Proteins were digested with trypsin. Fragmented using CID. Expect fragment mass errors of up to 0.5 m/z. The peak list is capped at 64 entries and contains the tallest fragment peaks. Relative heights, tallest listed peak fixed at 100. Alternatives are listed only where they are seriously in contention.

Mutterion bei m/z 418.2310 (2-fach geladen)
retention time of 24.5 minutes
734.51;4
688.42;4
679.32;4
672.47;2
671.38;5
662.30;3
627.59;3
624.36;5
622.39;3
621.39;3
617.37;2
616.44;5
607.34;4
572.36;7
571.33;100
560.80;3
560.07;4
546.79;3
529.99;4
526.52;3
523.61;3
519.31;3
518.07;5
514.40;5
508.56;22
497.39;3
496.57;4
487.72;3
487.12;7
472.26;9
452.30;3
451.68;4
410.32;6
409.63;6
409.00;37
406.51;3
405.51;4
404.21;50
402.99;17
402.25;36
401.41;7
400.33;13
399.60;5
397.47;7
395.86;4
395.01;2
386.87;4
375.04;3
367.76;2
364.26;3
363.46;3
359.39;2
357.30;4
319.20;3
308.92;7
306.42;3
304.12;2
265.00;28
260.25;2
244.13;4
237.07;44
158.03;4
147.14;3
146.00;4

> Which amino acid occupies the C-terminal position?
That is lysine (K).

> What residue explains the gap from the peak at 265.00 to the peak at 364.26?
Between the peaks lies a gap of 99.26, matching valine (V), for which the residue mass is 99.07.

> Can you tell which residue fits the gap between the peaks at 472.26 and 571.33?
A residue mass of 99.07, that of valine (V), matches the observed gap of 99.07.

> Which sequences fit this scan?
TYVDIPK
Match confidence: firm, 98%

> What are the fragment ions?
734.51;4 [?]
688.42;4 [?]
679.32;4 [?]
672.47;2 [b6-H2O M+1]
671.38;5 [b6-H2O]
662.30;3 [?]
627.59;3 [?]
624.36;5 [?]
622.39;3 [?]
621.39;3 [?]
617.37;2 [?]
616.44;5 [?]
607.34;4 [?]
572.36;7 [y5 M+1]
571.33;100 [y5]
560.80;3 [?]
560.07;4 [?]
546.79;3 [?]
529.99;4 [?]
526.52;3 [?]
523.61;3 [?]
519.31;3 [?]
518.07;5 [?]
514.40;5 [?]
508.56;22 [?]
497.39;3 [?]
496.57;4 [?]
487.72;3 [?]
487.12;7 [?]
472.26;9 [y4]
452.30;3 [?]
451.68;4 [?]
410.32;6 [?]
409.63;6 [?]
409.00;37 [precursor-H2O++]
406.51;3 [?]
405.51;4 [?]
404.21;50 [?]
402.99;17 [?]
402.25;36 [?]
401.41;7 [?]
400.33;13 [?]
399.60;5 [?]
397.47;7 [?]
395.86;4 [?]
395.01;2 [?]
386.87;4 [?]
375.04;3 [?]
367.76;2 [?]
364.26;3 [b3]
363.46;3 [?]
359.39;2 [?]
357.30;4 [y3]
319.20;3 [?]
308.92;7 [?]
306.42;3 [?]
304.12;2 [?]
265.00;28 [b2]
260.25;2 [?]
244.13;4 [y2]
237.07;44 [a2]
158.03;4 [?]
147.14;3 [?]
146.00;4 [?]